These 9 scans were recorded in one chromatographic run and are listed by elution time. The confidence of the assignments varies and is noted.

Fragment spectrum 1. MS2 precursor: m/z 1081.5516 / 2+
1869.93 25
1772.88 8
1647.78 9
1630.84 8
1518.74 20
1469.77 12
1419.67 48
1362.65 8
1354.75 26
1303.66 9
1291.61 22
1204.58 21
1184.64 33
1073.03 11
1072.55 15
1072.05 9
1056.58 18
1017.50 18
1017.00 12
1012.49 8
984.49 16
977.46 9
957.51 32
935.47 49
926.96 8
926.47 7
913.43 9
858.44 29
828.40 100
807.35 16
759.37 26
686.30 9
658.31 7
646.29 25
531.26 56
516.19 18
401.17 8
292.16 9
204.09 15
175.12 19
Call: KYPSSEDGIQVVVIDGNQGR isolated at M+1, probability 0.99
Elemental formula: C92H149N27O33
Fragment matches:
1869.93 25 <y18>
1772.88 8 <y17>
1647.78 9 <unassigned>
1630.84 8 <b15>
1518.74 20 <unassigned>
1469.77 12 <y14>
1419.67 48 <unassigned>
1362.65 8 <unassigned>
1354.75 26 <y13>
1303.66 9 <b12>
1291.61 22 <unassigned>
1204.58 21 <b11>
1184.64 33 <y11>
1073.03 11 <unassigned>
1072.55 15 <precursor-18^2 isotope>
1072.05 9 <precursor-18^2>
1056.58 18 <y10>
1017.50 18 <y19^2 isotope>
1017.00 12 <y19^2>
1012.49 8 <unassigned>
984.49 16 <unassigned>
977.46 9 <b9>
957.51 32 <y9>
935.47 49 <y18^2>
926.96 8 <y18-17^2>
926.47 7 <y18-18^2>
913.43 9 <unassigned>
858.44 29 <y8>
828.40 100 <unassigned>
807.35 16 <b7>
759.37 26 <y7>
686.30 9 <unassigned>
658.31 7 <unassigned>
646.29 25 <y6>
531.26 56 <y5>
516.19 18 <internal PSSED>
401.17 8 <internal PSSE>
292.16 9 <b2>
204.09 15 <unassigned>
175.12 19 <y1>

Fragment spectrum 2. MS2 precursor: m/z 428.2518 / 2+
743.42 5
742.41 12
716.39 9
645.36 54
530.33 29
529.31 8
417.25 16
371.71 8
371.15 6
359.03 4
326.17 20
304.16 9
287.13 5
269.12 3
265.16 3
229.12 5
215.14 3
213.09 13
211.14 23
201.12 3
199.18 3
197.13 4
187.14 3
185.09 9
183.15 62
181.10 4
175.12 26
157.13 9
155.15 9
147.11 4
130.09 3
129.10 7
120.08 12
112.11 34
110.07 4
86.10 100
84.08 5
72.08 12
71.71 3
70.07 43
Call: (+26)-LADLIER, probability 0.85; else other, probability 0.15
Fragment matches:
743.42 5 <unassigned>
742.41 12 <unassigned>
716.39 9 <y6>
645.36 54 <y5>
530.33 29 <y4>
529.31 8 <unassigned>
417.25 16 <y3>
371.71 8 <unassigned>
371.15 6 <unassigned>
359.03 4 <unassigned>
326.17 20 <b3>
304.16 9 <y2>
287.13 5 <y2-17>
269.12 3 <unassigned>
265.16 3 <unassigned>
229.12 5 <internal DL>
215.14 3 <unassigned>
213.09 13 <unassigned>
211.14 23 <b2>
201.12 3 <internal DL-28>
199.18 3 <unassigned>
197.13 4 <unassigned>
187.14 3 <unassigned>
185.09 9 <unassigned>
183.15 62 <a2>
181.10 4 <unassigned>
175.12 26 <y1>
157.13 9 <unassigned>
155.15 9 <unassigned>
147.11 4 <unassigned>
130.09 3 <unassigned>
129.10 7 <unassigned>
120.08 12 <unassigned>
112.11 34 <a1>
110.07 4 <unassigned>
86.10 100 <imm. L/I>
84.08 5 <unassigned>
72.08 12 <unassigned>
71.71 3 <unassigned>
70.07 43 <unassigned>

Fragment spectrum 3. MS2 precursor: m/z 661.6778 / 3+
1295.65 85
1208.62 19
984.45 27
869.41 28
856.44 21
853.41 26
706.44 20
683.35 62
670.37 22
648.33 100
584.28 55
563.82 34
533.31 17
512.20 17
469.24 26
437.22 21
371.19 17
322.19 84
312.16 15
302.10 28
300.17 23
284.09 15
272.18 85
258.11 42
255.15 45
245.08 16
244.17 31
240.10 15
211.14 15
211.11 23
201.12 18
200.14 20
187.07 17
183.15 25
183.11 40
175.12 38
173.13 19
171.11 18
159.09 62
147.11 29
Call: WLSTSIPE(me)AQWHSSLAR, probability 0.35; else other, probability 0.65
Fragment matches:
1295.65 85 <y11>
1208.62 19 <unassigned>
984.45 27 <unassigned>
869.41 28 <unassigned>
856.44 21 <y7>
853.41 26 <unassigned>
706.44 20 <unassigned>
683.35 62 <unassigned>
670.37 22 <y6>
648.33 100 <y11^2>
584.28 55 <unassigned>
563.82 34 <unassigned>
533.31 17 <y5>
512.20 17 <unassigned>
469.24 26 <unassigned>
437.22 21 <unassigned>
371.19 17 <unassigned>
322.19 84 <unassigned>
312.16 15 <internal PE(me)A>
302.10 28 <unassigned>
300.17 23 <b2>
284.09 15 <unassigned>
272.18 85 <a2>
258.11 42 <unassigned>
255.15 45 <unassigned>
245.08 16 <unassigned>
244.17 31 <unassigned>
240.10 15 <unassigned>
211.14 15 <unassigned>
211.11 23 <unassigned>
201.12 18 <unassigned>
200.14 20 <unassigned>
187.07 17 <unassigned>
183.15 25 <unassigned>
183.11 40 <unassigned>
175.12 38 <y1>
173.13 19 <unassigned>
171.11 18 <unassigned>
159.09 62 <imm. W>
147.11 29 <unassigned>

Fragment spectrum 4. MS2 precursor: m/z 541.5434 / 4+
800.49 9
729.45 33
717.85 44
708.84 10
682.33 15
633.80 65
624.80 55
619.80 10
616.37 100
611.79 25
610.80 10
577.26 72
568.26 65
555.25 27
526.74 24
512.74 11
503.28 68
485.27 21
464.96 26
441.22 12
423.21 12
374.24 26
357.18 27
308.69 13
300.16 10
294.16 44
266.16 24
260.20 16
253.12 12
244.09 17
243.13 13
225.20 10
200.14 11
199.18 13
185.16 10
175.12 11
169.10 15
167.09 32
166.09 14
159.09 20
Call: H(cam)VFWGSGSHTLPALLENLK, probability 0.60; else (cam)-HVFWGSGSHTLPALLENLK, probability 0.15; else other, probability 0.25
The doubt is over which residue is modified.
Fragment matches for the leading candidate:
800.49 9 <y7>
729.45 33 <y6>
717.85 44 <b13^2>
708.84 10 <b13-18^2>
682.33 15 <b12^2>
633.80 65 <b11^2>
624.80 55 <b11-18^2>
619.80 10 <unassigned>
616.37 100 <y5>
611.79 25 <unassigned>
610.80 10 <unassigned>
577.26 72 <b10^2>
568.26 65 <b10-18^2>
555.25 27 <unassigned>
526.74 24 <b9^2>
512.74 11 <unassigned>
503.28 68 <y4>
485.27 21 <y4-18>
464.96 26 <unassigned>
441.22 12 <b3>
423.21 12 <b3-18>
374.24 26 <y3>
357.18 27 <internal LEN>
308.69 13 <y5^2>
300.16 10 <unassigned>
294.16 44 <b2>
266.16 24 <a2>
260.20 16 <y2>
253.12 12 <unassigned>
244.09 17 <internal EN>
243.13 13 <internal LE>
225.20 10 <unassigned>
200.14 11 <unassigned>
199.18 13 <unassigned>
185.16 10 <unassigned>
175.12 11 <unassigned>
169.10 15 <internal PA>
167.09 32 <a1>
166.09 14 <unassigned>
159.09 20 <imm. W>

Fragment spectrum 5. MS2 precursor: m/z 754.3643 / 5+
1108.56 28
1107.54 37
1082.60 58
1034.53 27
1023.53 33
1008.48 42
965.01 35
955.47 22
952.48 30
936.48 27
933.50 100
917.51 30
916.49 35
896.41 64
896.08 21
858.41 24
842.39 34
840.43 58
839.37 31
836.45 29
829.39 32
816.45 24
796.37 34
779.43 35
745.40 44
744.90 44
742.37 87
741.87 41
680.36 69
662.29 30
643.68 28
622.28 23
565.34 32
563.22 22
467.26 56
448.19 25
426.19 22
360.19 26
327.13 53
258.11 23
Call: YFHDVPFEAHFASELPDFHVVSNM(ox)PGVDGFTLK isolated at M+2, probability 0.75; else YFHDVPFEAHFASELPDFHVVSN(deam)M(ox)PGVDGFTLK isolated at M+1, probability 0.10
Either deamidation, or the instrument picked a heavier isotope.
Fragment matches for the leading candidate:
1108.56 28 <unassigned>
1107.54 37 <unassigned>
1082.60 58 <unassigned>
1034.53 27 <unassigned>
1023.53 33 <unassigned>
1008.48 42 <unassigned>
965.01 35 <unassigned>
955.47 22 <unassigned>
952.48 30 <unassigned>
936.48 27 <unassigned>
933.50 100 <y9>
917.51 30 <unassigned>
916.49 35 <y9-17>
896.41 64 <b23^3 isotope>
896.08 21 <b23^3>
858.41 24 <unassigned>
842.39 34 <unassigned>
840.43 58 <unassigned>
839.37 31 <b14^2>
836.45 29 <y8>
829.39 32 <unassigned>
816.45 24 <unassigned>
796.37 34 <unassigned>
779.43 35 <y7>
745.40 44 <unassigned>
744.90 44 <unassigned>
742.37 87 <unassigned>
741.87 41 <unassigned>
680.36 69 <y6>
662.29 30 <b5>
643.68 28 <unassigned>
622.28 23 <b10^2>
565.34 32 <y5>
563.22 22 <b4>
467.26 56 <y9^2>
448.19 25 <b3>
426.19 22 <unassigned>
360.19 26 <unassigned>
327.13 53 <unassigned>
258.11 23 <unassigned>

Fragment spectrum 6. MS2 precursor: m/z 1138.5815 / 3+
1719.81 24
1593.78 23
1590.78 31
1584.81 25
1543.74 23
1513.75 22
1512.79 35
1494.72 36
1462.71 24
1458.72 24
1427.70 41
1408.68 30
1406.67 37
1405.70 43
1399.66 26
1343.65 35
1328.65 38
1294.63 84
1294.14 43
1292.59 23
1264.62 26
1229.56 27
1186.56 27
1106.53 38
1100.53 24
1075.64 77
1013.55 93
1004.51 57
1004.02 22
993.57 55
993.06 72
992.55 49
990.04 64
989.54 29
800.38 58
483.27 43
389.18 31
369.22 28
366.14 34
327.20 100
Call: VQVVATEVGGSSLSSVSEFHLILM(ox)DVNDNPPR isolated at M+1, probability 0.55; else other, probability 0.45
Fragment matches:
1719.81 24 <unassigned>
1593.78 23 <unassigned>
1590.78 31 <unassigned>
1584.81 25 <unassigned>
1543.74 23 <y29^2>
1513.75 22 <b29-18^2>
1512.79 35 <unassigned>
1494.72 36 <unassigned>
1462.71 24 <unassigned>
1458.72 24 <y27^2>
1427.70 41 <unassigned>
1408.68 30 <unassigned>
1406.67 37 <unassigned>
1405.70 43 <unassigned>
1399.66 26 <y26-17^2>
1343.65 35 <y25^2>
1328.65 38 <unassigned>
1294.63 84 <unassigned>
1294.14 43 <y24^2>
1292.59 23 <unassigned>
1264.62 26 <unassigned>
1229.56 27 <unassigned>
1186.56 27 <y10>
1106.53 38 <unassigned>
1100.53 24 <unassigned>
1075.64 77 <unassigned>
1013.55 93 <unassigned>
1004.51 57 <unassigned>
1004.02 22 <unassigned>
993.57 55 <unassigned>
993.06 72 <unassigned>
992.55 49 <unassigned>
990.04 64 <unassigned>
989.54 29 <unassigned>
800.38 58 <unassigned>
483.27 43 <y4>
389.18 31 <unassigned>
369.22 28 <y3>
366.14 34 <unassigned>
327.20 100 <b3>

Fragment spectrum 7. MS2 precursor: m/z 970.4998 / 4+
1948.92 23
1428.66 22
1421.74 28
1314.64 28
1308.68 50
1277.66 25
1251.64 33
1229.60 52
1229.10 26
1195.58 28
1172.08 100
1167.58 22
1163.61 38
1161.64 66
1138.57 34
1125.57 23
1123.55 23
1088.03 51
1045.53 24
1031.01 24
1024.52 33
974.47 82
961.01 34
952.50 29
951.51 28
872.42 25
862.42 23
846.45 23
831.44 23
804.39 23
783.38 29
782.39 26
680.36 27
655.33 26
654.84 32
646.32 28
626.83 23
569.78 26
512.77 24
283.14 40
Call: FQEHLQLQNLGINPANIGFST(fo)LTM(ox)ESDKFIC(cam)IR, probability 0.10; else FQEHLQLQNLGINPANIGFSTLT(fo)M(ox)ESDKFIC(cam)IR, probability 0.10; else FQEHLQLQNLGINPANIGFSTLTM(ox)ES(fo)DKFIC(cam)IR, probability 0.10; else FQEHLQLQNLGINPANIGFS(fo)TLTM(ox)ESDKFIC(cam)IR, probability 0.10; else other, probability 0.60
The doubt is over which residue is modified.
Fragment matches for the leading candidate:
1948.92 23 <y16>
1428.66 22 <unassigned>
1421.74 28 <b12>
1314.64 28 <y10>
1308.68 50 <b11>
1277.66 25 <unassigned>
1251.64 33 <b10>
1229.60 52 <y21^2>
1229.10 26 <unassigned>
1195.58 28 <unassigned>
1172.08 100 <unassigned>
1167.58 22 <y9>
1163.61 38 <unassigned>
1161.64 66 <unassigned>
1138.57 34 <b9>
1125.57 23 <unassigned>
1123.55 23 <unassigned>
1088.03 51 <unassigned>
1045.53 24 <unassigned>
1031.01 24 <unassigned>
1024.52 33 <b8>
974.47 82 <unassigned>
961.01 34 <unassigned>
952.50 29 <unassigned>
951.51 28 <y7>
872.42 25 <unassigned>
862.42 23 <unassigned>
846.45 23 <unassigned>
831.44 23 <unassigned>
804.39 23 <unassigned>
783.38 29 <b6>
782.39 26 <unassigned>
680.36 27 <unassigned>
655.33 26 <b5>
654.84 32 <b11^2>
646.32 28 <b11-17^2>
626.83 23 <unassigned>
569.78 26 <b9^2>
512.77 24 <b8^2>
283.14 40 <internal NPA>

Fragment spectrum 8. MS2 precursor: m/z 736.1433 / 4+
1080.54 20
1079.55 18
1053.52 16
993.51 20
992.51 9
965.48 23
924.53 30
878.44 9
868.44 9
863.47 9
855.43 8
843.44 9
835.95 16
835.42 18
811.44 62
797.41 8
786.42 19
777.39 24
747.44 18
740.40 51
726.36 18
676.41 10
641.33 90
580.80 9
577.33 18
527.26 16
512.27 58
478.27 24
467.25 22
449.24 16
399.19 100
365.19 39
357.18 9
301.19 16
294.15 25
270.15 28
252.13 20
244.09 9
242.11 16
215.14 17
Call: (ac)-LNEIVDAANAVISHIDQTALAVYIAM(ox)K, probability 0.90
Elemental formula: C130H213N33O42S
Fragment matches:
1080.54 20 <unassigned>
1079.55 18 <unassigned>
1053.52 16 <b10>
993.51 20 <unassigned>
992.51 9 <unassigned>
965.48 23 <b18-17^2>
924.53 30 <y8>
878.44 9 <unassigned>
868.44 9 <b8>
863.47 9 <unassigned>
855.43 8 <unassigned>
843.44 9 <unassigned>
835.95 16 <unassigned>
835.42 18 <unassigned>
811.44 62 <y7>
797.41 8 <b7>
786.42 19 <y14-18^2>
777.39 24 <unassigned>
747.44 18 <y7-64>
740.40 51 <y6>
726.36 18 <b6>
676.41 10 <y6-64>
641.33 90 <y5>
580.80 9 <unassigned>
577.33 18 <y5-64>
527.26 16 <unassigned>
512.27 58 <b4>
478.27 24 <y4>
467.25 22 <unassigned>
449.24 16 <unassigned>
399.19 100 <b3>
365.19 39 <y3>
357.18 9 <internal NEI>
301.19 16 <y3-64>
294.15 25 <y2>
270.15 28 <b2>
252.13 20 <b2-18>
244.09 9 <internal NE>
242.11 16 <unassigned>
215.14 17 <unassigned>

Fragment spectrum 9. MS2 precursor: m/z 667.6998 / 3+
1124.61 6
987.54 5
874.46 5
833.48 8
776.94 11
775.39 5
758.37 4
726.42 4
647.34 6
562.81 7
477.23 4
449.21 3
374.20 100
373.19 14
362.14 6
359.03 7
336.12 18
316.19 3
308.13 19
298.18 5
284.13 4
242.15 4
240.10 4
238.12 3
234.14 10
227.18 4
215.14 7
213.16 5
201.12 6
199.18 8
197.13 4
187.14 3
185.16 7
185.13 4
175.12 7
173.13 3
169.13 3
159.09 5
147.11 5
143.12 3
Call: C(triox)AILTTLIHLVQGLGADSK, probability 0.85; else other, probability 0.15
Elemental formula: C86H149N23O29S
Fragment matches:
1124.61 6 <y11>
987.54 5 <y10>
874.46 5 <y9>
833.48 8 <y16^2>
776.94 11 <y15^2>
775.39 5 <y8>
758.37 4 <y8-17>
726.42 4 <y14^2>
647.34 6 <y7>
562.81 7 <y11^2>
477.23 4 <y5>
449.21 3 <b4>
374.20 100 <unassigned>
373.19 14 <unassigned>
362.14 6 <unassigned>
359.03 7 <unassigned>
336.12 18 <b3>
316.19 3 <internal LTT>
308.13 19 <a3>
298.18 5 <internal LTT-18>
284.13 4 <unassigned>
242.15 4 <internal LGA>
240.10 4 <unassigned>
238.12 3 <unassigned>
234.14 10 <y2>
227.18 4 <unassigned>
215.14 7 <unassigned>
213.16 5 <unassigned>
201.12 6 <unassigned>
199.18 8 <unassigned>
197.13 4 <unassigned>
187.14 3 <unassigned>
185.16 7 <unassigned>
185.13 4 <unassigned>
175.12 7 <unassigned>
173.13 3 <unassigned>
169.13 3 <unassigned>
159.09 5 <unassigned>
147.11 5 <y1>
143.12 3 <unassigned>

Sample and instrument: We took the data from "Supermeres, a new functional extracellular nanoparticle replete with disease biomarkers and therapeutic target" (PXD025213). The biological source of the sample is Homo sapiens. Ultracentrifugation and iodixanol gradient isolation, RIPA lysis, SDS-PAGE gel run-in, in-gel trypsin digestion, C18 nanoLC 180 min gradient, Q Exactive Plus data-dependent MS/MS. The protein sample was treated with trypsin for digestion. The spectra come from Q Exactive Plus, and fragmentation was by HCD.